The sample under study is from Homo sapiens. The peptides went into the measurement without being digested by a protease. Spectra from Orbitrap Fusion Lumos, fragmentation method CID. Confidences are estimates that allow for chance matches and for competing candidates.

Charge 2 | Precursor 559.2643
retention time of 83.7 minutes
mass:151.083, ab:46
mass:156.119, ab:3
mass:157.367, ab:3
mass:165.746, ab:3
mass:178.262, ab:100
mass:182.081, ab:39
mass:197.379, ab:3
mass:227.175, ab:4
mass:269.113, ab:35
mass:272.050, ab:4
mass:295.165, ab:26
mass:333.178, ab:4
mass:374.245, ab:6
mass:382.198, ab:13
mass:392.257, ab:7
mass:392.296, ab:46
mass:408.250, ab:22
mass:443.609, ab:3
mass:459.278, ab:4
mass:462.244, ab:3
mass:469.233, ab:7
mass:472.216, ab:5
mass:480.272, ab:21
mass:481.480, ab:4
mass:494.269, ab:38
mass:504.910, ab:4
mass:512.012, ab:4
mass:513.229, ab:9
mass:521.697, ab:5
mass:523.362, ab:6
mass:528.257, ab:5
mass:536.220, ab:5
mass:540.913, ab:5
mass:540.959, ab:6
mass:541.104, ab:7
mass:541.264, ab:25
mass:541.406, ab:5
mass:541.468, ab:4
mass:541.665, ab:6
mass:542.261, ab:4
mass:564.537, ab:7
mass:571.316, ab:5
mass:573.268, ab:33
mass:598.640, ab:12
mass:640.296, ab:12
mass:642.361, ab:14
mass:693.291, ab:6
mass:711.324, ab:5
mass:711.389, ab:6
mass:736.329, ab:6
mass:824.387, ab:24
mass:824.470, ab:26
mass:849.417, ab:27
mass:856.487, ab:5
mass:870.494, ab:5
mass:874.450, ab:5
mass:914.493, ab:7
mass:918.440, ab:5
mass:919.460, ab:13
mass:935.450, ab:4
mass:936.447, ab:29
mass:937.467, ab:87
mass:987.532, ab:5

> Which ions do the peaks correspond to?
{"y_1": 182.081, "y_2": 269.113, "b_5": 573.268, "b_8": 936.447, "b_7": 849.417, "y_3": 382.198, "b_6": 736.329, "b_4": 472.216, "b_8-H2O": 918.440}

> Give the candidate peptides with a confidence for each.
LGWDTYLSY (prob. 0.99)

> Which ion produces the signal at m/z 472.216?
The ion at m/z 472.216 is b_4, corresponding to the first 4 residues (LGWD), charge 1+.

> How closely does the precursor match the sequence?
+1.1 ppm, based on a calculated m/z of 559.2637.